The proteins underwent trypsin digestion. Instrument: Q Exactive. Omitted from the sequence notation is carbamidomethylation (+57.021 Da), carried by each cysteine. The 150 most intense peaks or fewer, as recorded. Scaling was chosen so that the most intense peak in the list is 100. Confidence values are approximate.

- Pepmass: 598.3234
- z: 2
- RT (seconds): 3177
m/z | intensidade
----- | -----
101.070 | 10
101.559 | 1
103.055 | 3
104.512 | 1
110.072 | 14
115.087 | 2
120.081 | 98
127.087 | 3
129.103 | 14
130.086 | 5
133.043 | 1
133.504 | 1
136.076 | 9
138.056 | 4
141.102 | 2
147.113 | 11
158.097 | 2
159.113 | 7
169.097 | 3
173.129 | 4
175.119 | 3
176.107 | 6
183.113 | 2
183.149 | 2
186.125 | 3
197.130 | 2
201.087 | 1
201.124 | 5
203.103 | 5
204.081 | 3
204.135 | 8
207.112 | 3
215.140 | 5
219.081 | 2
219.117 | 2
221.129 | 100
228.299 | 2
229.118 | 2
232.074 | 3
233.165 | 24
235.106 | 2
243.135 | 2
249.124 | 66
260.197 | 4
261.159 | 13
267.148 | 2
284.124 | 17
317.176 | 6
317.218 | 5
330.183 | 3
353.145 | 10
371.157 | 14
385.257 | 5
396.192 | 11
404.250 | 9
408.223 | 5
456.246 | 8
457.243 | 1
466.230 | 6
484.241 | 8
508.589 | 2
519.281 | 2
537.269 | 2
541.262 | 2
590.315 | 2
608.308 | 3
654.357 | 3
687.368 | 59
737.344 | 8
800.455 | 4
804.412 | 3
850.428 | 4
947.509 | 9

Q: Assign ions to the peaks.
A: imm. F 120.081; y1-18 129.103; y1-17 130.086; int PA-28 141.102; y1 147.113; int PA 169.097; y2-18 186.125; y2 204.135; a2 221.129; b2 249.124; int PAD 284.124; y3 317.218; int PADS 371.157; b3 396.192; y4 404.250; int PADSL 484.241; y5 519.281; int PADSLG 541.262; y6 590.315; y7 687.368; y8 800.455; y9 947.509

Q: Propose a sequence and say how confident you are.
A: TFFIPADSLGK [almost certain]
Probably co-isolated: LSFLEAEFNK (2+, m/z 599.31): b2 201.124; y2 261.159; y3 408.223; y4 537.269; y5 608.308; y6 737.344; y7 850.428